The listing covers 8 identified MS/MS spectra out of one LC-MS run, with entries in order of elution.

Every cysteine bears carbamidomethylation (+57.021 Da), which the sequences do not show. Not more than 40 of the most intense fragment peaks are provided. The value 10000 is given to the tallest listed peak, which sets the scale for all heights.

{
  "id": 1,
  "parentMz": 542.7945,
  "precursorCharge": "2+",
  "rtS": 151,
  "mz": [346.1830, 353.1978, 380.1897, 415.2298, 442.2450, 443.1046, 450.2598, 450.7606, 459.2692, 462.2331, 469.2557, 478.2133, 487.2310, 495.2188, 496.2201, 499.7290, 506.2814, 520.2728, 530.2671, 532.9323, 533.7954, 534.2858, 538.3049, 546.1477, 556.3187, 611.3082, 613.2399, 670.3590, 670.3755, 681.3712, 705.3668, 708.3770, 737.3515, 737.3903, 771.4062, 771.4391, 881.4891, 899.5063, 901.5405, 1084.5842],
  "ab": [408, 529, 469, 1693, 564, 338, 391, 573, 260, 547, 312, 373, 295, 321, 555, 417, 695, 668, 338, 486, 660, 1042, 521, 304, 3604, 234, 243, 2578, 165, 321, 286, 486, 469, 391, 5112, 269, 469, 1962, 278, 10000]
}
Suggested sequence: GQKTNPIGNR
Confidence: very strong
Lower-ranked matches: n/a
PTMs: none; Elemental formula: C44H77N17O15; Matched intensity: 73%; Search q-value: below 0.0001; Neutral mass: 1083.574 Da
Matched peaks: precursor = 1084.58, y7 = 771.41, y5 = 556.32, y6 = 670.36, y8 = 899.51, b4 = 415.23, precursor-NH3^2+ = 534.29, precursor-H2O^2+ = 533.80, y4-NH3 = 442.25, y8-H2O = 881.49, y3 = 346.18, y8^2+ = 450.26, y4 = 459.27

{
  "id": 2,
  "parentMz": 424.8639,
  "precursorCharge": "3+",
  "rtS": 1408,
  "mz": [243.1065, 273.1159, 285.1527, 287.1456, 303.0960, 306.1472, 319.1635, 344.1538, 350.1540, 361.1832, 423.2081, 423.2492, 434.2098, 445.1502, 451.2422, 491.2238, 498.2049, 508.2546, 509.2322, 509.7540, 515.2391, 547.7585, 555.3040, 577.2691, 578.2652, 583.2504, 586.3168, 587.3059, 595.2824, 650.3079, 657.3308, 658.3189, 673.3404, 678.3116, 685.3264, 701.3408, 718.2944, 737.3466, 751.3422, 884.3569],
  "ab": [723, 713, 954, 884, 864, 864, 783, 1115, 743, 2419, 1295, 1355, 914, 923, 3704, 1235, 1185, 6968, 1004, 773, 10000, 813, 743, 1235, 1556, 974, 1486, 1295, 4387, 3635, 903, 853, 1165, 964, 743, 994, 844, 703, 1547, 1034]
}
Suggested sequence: M[+15.9949]RPNYSFADR
Confidence: strong
Lower-ranked matches: n/a
PTMs: oxidation on M1; Elemental formula: C54H81N17O17S; Matched intensity: 61%; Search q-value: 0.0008; Neutral mass: 1271.570 Da
Matched peaks: b4 = 515.24, y4 = 508.25, y5 = 595.28, b4-CH4SO = 451.24, a5 = 650.31, y3 = 361.18, y5-NH3 = 578.27, y4-NH3 = 491.22, y5-H2O = 577.27, y3-NH3 = 344.15, b6-CH4SO = 701.34, b5 = 678.31, internal SFA = 306.15, y2-NH3 = 273.12

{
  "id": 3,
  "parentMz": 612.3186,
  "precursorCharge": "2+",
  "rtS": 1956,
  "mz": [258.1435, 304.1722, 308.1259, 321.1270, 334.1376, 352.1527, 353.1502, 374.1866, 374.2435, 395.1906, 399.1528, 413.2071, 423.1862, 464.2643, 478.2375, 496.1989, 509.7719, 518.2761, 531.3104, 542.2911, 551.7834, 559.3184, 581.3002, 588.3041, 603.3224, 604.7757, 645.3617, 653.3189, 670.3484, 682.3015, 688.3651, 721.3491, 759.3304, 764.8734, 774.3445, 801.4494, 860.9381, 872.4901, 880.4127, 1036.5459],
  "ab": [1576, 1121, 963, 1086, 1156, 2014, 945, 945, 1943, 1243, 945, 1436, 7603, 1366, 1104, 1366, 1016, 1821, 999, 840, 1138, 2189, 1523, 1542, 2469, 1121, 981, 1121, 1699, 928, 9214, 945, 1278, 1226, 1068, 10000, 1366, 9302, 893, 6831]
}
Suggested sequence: STYAIENAVQK
Confidence: very strong
Lower-ranked matches: n/a
PTMs: none; Elemental formula: C53H86N14O19; Matched intensity: 60%; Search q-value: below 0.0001; Neutral mass: 1222.623 Da
Matched peaks: y7 = 801.45, y8 = 872.49, y6 = 688.37, b4 = 423.19, precursor-H2O^2+ = 603.32, y5 = 559.32, b3 = 352.15, y3 = 374.24, y9^2+ = 518.28, y6-H2O = 670.35, y2-NH3 = 258.14, b3-H2O = 334.14, y9-NH3^2+ = 509.77, y5-NH3 = 542.29

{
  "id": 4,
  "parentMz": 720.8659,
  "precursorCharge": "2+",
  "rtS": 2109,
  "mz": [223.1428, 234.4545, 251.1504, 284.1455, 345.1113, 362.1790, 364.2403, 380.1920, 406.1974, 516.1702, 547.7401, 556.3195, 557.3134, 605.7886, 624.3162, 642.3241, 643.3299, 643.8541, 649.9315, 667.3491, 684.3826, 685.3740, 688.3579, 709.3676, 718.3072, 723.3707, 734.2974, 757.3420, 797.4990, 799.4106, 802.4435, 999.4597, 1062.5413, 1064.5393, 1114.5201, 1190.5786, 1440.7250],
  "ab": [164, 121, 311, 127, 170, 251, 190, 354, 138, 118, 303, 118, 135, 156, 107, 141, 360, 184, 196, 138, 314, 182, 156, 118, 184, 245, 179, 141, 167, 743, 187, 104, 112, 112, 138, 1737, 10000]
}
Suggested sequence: HIEYVDQNPIGR
Confidence: very strong
Lower-ranked matches: n/a
PTMs: none; Elemental formula: C63H97N19O20; Matched intensity: 80%; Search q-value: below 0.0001; Neutral mass: 1439.717 Da
Matched peaks: precursor = 1440.73, y10 = 1190.58, y7 = 799.41, y11-H2O^2+ = 643.33, b3 = 380.19, y6 = 684.38, b2 = 251.15, b3-H2O = 362.18, b5 = 642.32, internal IEY = 406.20, y6-NH3 = 667.35, y5 = 556.32, b5-H2O = 624.32, b8 = 999.46

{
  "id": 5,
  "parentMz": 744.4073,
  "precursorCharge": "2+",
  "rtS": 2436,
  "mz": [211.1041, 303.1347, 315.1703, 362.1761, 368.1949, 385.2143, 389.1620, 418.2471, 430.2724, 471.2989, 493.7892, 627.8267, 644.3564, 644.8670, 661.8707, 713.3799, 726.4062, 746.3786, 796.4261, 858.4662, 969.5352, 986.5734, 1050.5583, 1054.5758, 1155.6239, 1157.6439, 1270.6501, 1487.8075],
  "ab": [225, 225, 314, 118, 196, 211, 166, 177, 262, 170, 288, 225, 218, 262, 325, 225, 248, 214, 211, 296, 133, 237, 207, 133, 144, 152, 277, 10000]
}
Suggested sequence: AETSLKLNNLADAK
Confidence: strong
Lower-ranked matches: AETSLKLNNIADAK (very weak)
PTMs: none; Elemental formula: C63H110N18O23; Matched intensity: 15%; Neutral mass: 1486.800 Da
Matched peaks (best match): y3-H2O = 315.17, y8 = 858.47, y9^2+ = 493.79, b12 = 1270.65, b7-NH3 = 726.41, y9 = 986.57, y12^2+ = 644.36, b4 = 389.16, b11 = 1155.62, y9-NH3 = 969.54

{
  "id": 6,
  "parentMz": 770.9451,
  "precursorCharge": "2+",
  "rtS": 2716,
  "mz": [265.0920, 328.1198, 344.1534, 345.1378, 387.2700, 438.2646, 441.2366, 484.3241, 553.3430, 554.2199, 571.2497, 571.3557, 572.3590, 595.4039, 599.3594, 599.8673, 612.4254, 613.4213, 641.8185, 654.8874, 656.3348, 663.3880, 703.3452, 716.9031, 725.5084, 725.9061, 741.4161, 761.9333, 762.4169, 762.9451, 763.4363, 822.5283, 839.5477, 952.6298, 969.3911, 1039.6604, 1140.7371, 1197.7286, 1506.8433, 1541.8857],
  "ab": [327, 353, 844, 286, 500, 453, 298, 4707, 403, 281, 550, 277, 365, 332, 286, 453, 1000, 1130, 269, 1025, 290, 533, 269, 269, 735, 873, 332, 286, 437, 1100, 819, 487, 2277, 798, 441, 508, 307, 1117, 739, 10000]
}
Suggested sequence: TNQGTSINLKPIVR
Confidence: very strong
Lower-ranked matches: n/a
PTMs: none; Elemental formula: C66H117N21O21; Matched intensity: 45%; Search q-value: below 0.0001; Neutral mass: 1539.876 Da
Matched peaks: y4 = 484.32, y7 = 839.55, y11 = 1197.73, y12-NH3^2+ = 654.89, y5 = 612.43, b3 = 344.15, y8 = 952.63, y6 = 725.51, b6-H2O = 571.25, y12^2+ = 663.39, y9 = 1039.66, y3 = 387.27, y7-NH3 = 822.53, precursor-NH3^2+ = 762.42, y5-NH3 = 595.40, y11^2+ = 599.36, precursor-H2O^2+ = 761.93

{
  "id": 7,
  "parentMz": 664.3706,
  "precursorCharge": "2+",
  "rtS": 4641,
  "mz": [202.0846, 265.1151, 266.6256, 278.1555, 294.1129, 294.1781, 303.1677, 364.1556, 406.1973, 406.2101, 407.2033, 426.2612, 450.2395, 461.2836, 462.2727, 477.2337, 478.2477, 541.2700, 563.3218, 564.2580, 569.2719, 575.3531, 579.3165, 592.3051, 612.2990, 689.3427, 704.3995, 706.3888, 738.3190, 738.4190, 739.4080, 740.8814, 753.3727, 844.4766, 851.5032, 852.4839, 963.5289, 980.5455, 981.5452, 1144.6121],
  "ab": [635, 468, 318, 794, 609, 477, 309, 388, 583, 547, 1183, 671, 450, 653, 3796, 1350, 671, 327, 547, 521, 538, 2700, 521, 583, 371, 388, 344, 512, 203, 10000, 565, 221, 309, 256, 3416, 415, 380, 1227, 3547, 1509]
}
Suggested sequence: ALYEIYLPAFK
Confidence: very strong
Lower-ranked matches: n/a
PTMs: none; Elemental formula: C67H98N12O16; Matched intensity: 58%; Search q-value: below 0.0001; Neutral mass: 1326.727 Da
Matched peaks: y6 = 738.42, y4 = 462.27, y7 = 851.50, y5 = 575.35, b4 = 477.23, y8 = 980.55, y7^2+ = 426.26, internal LYE = 406.20, y2 = 294.18, b8 = 963.53, b6 = 753.37

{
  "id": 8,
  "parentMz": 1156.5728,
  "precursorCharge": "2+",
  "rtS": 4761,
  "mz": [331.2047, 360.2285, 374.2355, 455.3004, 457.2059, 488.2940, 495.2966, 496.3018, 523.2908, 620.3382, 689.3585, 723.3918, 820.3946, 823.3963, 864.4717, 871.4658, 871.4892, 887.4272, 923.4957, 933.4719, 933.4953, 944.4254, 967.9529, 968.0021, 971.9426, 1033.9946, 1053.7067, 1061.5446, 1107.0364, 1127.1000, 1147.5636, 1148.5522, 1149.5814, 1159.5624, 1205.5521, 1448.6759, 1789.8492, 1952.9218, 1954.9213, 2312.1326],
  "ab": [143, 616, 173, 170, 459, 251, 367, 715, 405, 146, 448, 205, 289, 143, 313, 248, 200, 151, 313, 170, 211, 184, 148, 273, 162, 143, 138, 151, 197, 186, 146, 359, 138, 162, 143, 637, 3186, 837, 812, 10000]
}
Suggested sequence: VFLYPMLDEDGVLMNSNNLK
Confidence: strong
Lower-ranked matches: n/a
PTMs: none; Elemental formula: C103H162N24O32S2; Matched intensity: 75%; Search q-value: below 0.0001; Neutral mass: 2311.131 Da
Matched peaks: precursor = 2312.13, y16 = 1789.85, y17 = 1952.92, y13 = 1448.68, b3 = 360.23, y6 = 689.36, b4 = 523.29, a4 = 495.30, b7 = 864.47, y7 = 820.39, y19^2+ = 1107.04, y3 = 374.24, y8 = 933.47, y17-H2O^2+ = 967.95, b5 = 620.34, precursor-H2O^2+ = 1147.56, b10-H2O = 1205.55

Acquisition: This sample is of Flavobacterium johnsoniae origin. Sample conditions: medium: CYE medium. The proteins underwent trypsin digestion. Which instrument? timsTOF Pro.